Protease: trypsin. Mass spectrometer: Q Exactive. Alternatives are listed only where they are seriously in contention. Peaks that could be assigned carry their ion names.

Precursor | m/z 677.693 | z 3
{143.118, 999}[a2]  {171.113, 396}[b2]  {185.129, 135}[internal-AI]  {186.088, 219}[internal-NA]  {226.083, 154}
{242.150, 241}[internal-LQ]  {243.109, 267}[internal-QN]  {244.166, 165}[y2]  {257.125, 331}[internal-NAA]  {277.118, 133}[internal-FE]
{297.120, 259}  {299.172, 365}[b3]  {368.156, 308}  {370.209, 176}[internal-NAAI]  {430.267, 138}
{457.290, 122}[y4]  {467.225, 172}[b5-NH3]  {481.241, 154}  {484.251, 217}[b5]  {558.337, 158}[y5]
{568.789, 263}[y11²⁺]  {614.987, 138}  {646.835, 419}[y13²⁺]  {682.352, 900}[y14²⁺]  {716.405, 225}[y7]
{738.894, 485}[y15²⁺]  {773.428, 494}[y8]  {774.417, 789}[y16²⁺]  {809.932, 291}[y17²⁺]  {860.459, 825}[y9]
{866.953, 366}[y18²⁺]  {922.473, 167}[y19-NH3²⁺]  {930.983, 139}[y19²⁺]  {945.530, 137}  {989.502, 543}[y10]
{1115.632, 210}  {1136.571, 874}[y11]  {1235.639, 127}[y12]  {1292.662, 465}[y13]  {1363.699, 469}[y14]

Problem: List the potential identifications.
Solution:
1. GLQNAAIAGVFESGGTTGRPK - firm

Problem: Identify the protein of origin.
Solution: AMP-binding protein (GPY51_21130, A0A6L9JPI7), residues 71 to 91.

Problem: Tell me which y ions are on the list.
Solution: y2, y4, y5, y7, y8, y9, y10, y11, y12, y13, y14, y15, y16, y17, y18 and y19.

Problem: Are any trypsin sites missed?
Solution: Zero missed sites.